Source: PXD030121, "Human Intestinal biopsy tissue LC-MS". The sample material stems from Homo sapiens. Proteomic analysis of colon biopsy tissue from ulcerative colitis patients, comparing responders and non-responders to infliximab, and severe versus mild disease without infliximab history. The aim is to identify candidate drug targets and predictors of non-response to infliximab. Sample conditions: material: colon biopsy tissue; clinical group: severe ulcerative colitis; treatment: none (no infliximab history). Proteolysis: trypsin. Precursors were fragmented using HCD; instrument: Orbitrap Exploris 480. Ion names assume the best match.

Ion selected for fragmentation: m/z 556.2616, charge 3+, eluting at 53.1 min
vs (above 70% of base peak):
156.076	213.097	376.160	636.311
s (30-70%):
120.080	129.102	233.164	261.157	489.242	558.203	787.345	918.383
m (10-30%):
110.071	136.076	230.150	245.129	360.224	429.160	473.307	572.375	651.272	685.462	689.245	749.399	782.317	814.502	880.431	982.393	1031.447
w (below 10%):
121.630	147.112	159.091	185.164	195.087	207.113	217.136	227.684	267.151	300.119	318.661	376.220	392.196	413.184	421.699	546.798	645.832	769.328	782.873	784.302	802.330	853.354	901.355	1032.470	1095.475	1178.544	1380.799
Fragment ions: 156.08: y1 | 213.10: y2 | 376.16: y3 | 489.24: y4 | 245.13: y4++ | 636.31: y5 | 318.66: y5++ | 749.40: y6 | 880.43: y7 | 230.15: b2 | 787.35: b7 | 918.38: b8 | 1178.54: b10 | 195.09: y2-H2O | 769.33: b7-H2O | 901.36: b8-NH3 | 233.16: int LF-CO | 261.16: int LF | 300.12: int PSD | 392.20: int MLF | 429.16: int PSDE | 558.20: int PSDEE | 689.25: int PSDEEM | 110.07: imm(H) | 120.08: imm(F) | 136.08: imm(Y)
Suggested sequence: TKPSDEEMLFIYGH (0.98)
Elemental formula: C75H111N17O24S
Monoisotopic mass: 1665.7709 Da
Intensity explained: 71%
Cleavages seen: 8 of 13
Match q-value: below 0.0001
From protein: Acyl-CoA-binding protein (DBI, P07108)
Residues: 18-31
Protein's organism: Homo sapiens
Residues the ladder does not order: T1-K2, P3-E7